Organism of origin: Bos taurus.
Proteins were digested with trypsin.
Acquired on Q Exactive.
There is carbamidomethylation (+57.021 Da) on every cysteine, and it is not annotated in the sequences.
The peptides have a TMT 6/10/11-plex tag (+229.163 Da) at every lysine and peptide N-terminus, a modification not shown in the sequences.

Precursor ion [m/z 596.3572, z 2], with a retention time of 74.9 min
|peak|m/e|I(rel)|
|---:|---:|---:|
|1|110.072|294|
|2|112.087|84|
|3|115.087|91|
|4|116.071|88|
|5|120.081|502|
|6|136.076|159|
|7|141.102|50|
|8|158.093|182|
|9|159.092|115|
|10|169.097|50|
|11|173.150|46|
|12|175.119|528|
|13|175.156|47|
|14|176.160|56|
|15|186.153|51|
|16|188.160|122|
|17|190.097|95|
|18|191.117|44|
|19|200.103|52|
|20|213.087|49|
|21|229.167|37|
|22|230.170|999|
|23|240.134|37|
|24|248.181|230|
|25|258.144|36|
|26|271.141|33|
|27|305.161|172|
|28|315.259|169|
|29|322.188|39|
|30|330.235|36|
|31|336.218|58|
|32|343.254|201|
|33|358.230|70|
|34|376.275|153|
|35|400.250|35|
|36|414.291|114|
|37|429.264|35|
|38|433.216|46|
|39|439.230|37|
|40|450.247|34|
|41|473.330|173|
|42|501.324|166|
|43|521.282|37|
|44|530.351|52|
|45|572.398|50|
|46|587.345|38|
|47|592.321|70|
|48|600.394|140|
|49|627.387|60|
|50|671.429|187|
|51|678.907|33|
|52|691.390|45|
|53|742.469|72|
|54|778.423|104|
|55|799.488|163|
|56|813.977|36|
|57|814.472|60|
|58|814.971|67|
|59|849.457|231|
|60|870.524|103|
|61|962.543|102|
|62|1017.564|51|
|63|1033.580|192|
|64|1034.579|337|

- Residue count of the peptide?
  Length: 10 residues.

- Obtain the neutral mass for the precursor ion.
  By the relation M = (m/z − 1.00728) × 2, M is 1190.700 Da.

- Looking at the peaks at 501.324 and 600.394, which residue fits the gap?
  A gap of 99.070 fits valine (V), residue mass 99.068.

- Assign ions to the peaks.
  - Imm-R-17, 112.087
- Imm-F, 120.081
- y1-17, 158.093
- y1, 175.119
- int(AAG), 200.103
- cleaved tag, 230.170
- int(ASV-18), 240.134
- int(ASV), 258.144
- int(AAGA), 271.141
- y2-17, 305.161
- a1, 315.259
- y2, 322.188
- b1, 343.254
- b2, 414.291
- y4-17, 433.216
- y4, 450.247
- a3, 473.330
- b3, 501.324
- y5, 521.282
- a4, 572.398
- parent-18(2+), 587.345
- y6, 592.321
- b4, 600.394
- b5, 671.429
- y7, 691.390
- b6, 742.469
- y8, 778.423
- b7, 799.488
- y9, 849.457
- b8, 870.524

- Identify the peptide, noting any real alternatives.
  LASVAAGAFR
Match probability: 0.99

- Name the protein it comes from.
  Leucine rich alpha-2-glycoprotein 1 (LRG1, A0AAA9TBW3), residues 260 to 269.

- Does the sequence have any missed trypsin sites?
  Zero missed sites.

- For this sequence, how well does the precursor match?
  Calculated m/z: 596.3560; error: +2.0 ppm.

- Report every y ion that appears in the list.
  y1, y2, y4, y5, y6, y7, y8 and y9.